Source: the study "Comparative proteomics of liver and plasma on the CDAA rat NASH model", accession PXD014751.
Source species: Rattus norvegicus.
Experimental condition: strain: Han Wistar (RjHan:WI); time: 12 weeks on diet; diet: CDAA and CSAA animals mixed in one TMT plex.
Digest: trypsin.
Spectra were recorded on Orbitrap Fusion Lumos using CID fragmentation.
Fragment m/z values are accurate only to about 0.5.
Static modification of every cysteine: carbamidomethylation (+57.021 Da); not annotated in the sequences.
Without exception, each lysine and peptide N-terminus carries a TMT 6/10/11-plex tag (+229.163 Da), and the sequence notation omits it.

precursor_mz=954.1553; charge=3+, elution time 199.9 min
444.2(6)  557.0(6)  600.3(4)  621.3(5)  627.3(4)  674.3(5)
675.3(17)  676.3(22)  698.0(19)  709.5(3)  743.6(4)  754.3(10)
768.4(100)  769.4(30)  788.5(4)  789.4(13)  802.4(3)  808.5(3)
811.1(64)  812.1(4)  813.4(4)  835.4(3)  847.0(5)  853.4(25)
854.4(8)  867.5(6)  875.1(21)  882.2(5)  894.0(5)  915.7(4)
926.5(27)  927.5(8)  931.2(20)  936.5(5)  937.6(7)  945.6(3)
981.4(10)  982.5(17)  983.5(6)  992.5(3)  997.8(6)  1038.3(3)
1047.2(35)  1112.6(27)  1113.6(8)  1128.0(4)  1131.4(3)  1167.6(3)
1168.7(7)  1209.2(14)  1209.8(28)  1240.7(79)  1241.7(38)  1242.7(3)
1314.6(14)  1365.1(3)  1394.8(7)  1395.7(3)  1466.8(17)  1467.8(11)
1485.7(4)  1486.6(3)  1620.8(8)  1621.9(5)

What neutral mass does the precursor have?
That works out to 2859.444 Da: (m/z − 1.00728) × 3.

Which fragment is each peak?
y4 (444.2) | y5 +R (600.3) | y7 +PA (768.4) | y8 +V (867.5) | y9 +D (982.5) | y11 +SV (1168.7) | y13 +PE (1394.8) | y13++ (698.0) | y15 +PE (1620.8) | y15++ (811.1) | y16++ +Q (875.1) | b5 (813.4) | b6 +I (926.5) | b7 +W (1112.6) | b8 +Q (1240.7) | b10 +PE (1466.8) | b12++ +PE (847.0) | b16++ (1047.2) | b19++ +PAR (1209.2) | b21++ +PI (1314.6) | b14-H2O++ (931.2) | y7 iso1 (769.4) | b6 iso1 (927.5) | y9 iso1 (983.5) | b7 iso1 (1113.6) | b8 iso1 (1241.7) | y13 iso1 (1395.7) | b10 iso1 (1467.8) | y15 iso1 (1621.9)

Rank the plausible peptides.
- IPEDEIWQPEPESVDVPARPITN | 99%